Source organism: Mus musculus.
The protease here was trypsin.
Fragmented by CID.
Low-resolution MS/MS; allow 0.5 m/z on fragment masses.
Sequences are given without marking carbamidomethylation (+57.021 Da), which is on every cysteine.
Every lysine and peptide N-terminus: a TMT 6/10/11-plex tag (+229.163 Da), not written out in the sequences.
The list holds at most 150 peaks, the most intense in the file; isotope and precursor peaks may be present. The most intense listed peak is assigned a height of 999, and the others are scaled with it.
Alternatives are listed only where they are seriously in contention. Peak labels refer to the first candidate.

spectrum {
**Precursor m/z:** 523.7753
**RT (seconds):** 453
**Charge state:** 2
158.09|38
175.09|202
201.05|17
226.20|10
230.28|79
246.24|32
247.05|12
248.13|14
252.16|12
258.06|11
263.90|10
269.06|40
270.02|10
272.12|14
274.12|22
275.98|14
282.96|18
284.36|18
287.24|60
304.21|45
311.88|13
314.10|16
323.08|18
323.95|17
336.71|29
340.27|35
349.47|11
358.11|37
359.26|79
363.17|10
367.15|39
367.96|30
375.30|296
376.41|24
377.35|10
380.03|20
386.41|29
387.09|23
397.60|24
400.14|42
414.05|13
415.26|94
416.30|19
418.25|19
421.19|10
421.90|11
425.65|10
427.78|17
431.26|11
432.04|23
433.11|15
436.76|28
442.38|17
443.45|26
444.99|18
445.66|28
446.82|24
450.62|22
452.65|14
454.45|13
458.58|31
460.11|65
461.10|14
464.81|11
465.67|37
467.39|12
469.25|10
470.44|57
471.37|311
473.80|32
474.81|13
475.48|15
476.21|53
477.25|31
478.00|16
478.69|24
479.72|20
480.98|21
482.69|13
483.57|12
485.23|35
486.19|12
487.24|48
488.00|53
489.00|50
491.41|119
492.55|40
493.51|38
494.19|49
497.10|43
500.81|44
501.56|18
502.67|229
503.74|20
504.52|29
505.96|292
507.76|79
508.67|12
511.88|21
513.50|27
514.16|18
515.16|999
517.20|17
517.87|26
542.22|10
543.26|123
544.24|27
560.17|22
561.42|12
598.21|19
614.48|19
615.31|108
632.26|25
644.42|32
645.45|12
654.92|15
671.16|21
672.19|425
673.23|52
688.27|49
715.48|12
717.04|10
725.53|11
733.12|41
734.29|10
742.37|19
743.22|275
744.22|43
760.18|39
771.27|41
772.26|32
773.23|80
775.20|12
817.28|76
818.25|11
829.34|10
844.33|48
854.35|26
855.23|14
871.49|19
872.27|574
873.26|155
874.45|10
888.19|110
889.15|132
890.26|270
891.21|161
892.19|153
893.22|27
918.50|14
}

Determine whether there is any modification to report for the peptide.
No reportable modification.

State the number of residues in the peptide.
The peptide has 7 residues.

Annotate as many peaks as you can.
  158.09 y1-NH3
  175.09 y1
  304.21 y2
  375.30 y3
  376.41 y3 isotope
  415.26 b2
  416.30 b2 isotope
  543.26 b3
  544.24 b3 isotope
  615.31 y5-NH3
  632.26 y5
  672.19 b4
  673.23 b4 isotope
  743.22 b5 or y6-NH3
  854.35 b6-H2O
  855.23 b6-H2O isotope
  872.27 b6
  873.26 b6 isotope

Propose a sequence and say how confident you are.
1) GQQEAER (confidence 0.99)

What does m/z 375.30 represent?
mz=375.30; ion=y3; description=the last 3 residues (AER), charge 1+